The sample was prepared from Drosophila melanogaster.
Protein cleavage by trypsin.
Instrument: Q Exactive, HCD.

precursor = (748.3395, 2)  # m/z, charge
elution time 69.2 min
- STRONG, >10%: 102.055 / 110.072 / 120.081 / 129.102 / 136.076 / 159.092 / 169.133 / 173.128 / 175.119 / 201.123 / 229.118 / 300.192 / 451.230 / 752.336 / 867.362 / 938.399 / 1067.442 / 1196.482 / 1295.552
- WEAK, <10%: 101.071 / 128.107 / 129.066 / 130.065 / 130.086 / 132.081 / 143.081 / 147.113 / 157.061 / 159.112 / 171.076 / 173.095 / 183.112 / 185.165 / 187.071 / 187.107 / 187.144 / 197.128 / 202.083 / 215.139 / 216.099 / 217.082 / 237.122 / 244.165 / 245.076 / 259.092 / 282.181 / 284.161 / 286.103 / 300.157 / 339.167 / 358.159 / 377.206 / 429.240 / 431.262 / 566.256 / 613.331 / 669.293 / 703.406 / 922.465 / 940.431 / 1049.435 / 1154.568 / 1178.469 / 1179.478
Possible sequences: {"SIVEEADWDFER": 0.99}
Share of listed intensity explained: 66%
Backbone bonds with an ion: 9 of 11
Source protein: Nuclear RNA export factor 2 (nxf2, Q9VV73)
Species: Drosophila melanogaster
Peak annotations: 102.055 [immonium E] | 120.081 [immonium F] | 159.092 [immonium W] | 173.128 [a2] | 175.119 [y1] | 183.112 [b2-H2O] | 187.071 [AD internal] | 201.123 [b2] | 229.118 [VE internal] | 259.092 [EE internal] | 282.181 [b3-H2O] | 300.192 [b3] | 358.159 [VEE internal] | 451.230 [y3] | 566.256 [y4] | 752.336 [y5] | 867.362 [y6] | 938.399 [y7] | 1049.435 [y8-H2O] | 1067.442 [y8] | 1178.469 [y9-H2O] | 1179.478 [y9-H2O iso1] | 1196.482 [y9] | 1295.552 [y10]